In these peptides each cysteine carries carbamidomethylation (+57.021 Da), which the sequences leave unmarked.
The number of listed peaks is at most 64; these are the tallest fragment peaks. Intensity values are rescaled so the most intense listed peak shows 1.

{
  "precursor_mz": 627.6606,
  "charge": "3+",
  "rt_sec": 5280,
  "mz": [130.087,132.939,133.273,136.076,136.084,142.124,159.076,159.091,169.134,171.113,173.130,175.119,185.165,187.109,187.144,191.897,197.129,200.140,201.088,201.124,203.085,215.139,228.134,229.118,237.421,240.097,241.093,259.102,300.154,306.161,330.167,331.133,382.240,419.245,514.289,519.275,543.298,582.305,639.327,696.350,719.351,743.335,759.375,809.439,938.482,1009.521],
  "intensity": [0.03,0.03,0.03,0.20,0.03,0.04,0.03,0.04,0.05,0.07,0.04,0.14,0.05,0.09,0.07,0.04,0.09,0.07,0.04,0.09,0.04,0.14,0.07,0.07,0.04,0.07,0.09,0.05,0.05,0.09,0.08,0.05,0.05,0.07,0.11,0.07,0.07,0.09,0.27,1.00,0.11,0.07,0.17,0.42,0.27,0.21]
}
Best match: LTDLAMNIAELGGYIMR (confidence 99%)
Modifications: none; Chemical formula: C82H137N21O25S2; Monoisotopic mass: 1879.9536 Da; Precursor mass error: +3.4 ppm; Share of listed intensity explained: 77%; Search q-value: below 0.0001; Neutral mass: 1879.960 Da; Order not fixed by the main ion series: L1-T2, L4-A5, M6-N7
Peak assignments: [(175.119, "y1"), (306.161, "y2"), (419.245, "y3"), (582.305, "y4"), (639.327, "y5"), (696.350, "y6"), (809.439, "y7"), (938.482, "y8"), (1009.521, "y9"), (215.139, "b2"), (330.167, "b3"), (514.289, "b5"), (759.375, "b7"), (197.129, "b2-H2O"), (187.144, "a2"), (171.113, "internal LG"), (200.140, "internal NI-CO"), (201.088, "internal AE"), (201.124, "internal DL-CO"), (203.085, "internal AM"), (228.134, "internal NI"), (229.118, "internal DL"), (300.154, "internal DLA"), (136.076, "imm. Y")]

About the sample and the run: The enzyme used for digestion was trypsin. The fragmentation method was HCD.